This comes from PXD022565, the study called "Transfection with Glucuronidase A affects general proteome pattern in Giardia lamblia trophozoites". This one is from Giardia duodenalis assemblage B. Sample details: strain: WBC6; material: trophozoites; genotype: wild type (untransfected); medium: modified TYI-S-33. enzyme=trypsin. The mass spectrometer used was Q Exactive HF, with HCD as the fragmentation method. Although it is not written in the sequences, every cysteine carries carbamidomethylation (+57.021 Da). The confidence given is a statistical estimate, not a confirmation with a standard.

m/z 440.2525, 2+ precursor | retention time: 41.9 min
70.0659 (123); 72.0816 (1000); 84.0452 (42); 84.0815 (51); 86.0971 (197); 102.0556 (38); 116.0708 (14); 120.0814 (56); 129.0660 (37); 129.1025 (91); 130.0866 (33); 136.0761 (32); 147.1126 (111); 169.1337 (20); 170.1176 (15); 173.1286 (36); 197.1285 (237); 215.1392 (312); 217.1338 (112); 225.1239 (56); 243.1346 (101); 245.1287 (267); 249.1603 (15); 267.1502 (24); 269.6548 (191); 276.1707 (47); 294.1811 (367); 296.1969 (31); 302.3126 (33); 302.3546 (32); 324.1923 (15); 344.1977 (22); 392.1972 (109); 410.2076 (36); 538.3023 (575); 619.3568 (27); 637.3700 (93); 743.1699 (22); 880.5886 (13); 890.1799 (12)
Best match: EIVPFFK [very strong]
Modified residues: none
Formula: C45H66N8O10
Monoisotopic mass: 878.4902 Da
Share of listed intensity explained: 92%
Protein: LSU ribosomal protein L22P/L17 (QR46_2412, A0A132NU24)
Stretches of unproven order: E1-I2, P4-F5
Annotated peaks:
70.0659: imm P
72.0816: imm V
84.0452: imm E-H2O
84.0815: imm K-NH3
86.0971: imm L/I
102.0556: a1
120.0814: imm F
129.1025: y1-H2O
130.0866: y1-NH3
147.1126: y1
169.1337: int. VP-CO
197.1285: int. VP
215.1392: a2
217.1338: int. PF-CO
225.1239: b2-H2O
243.1346: b2
245.1287: int. PF
269.6548: y4^2
276.1707: y2-H2O
294.1811: y2
324.1923: b3-H2O
344.1977: int. VPF
392.1972: int. PFF
538.3023: y4
637.3700: y5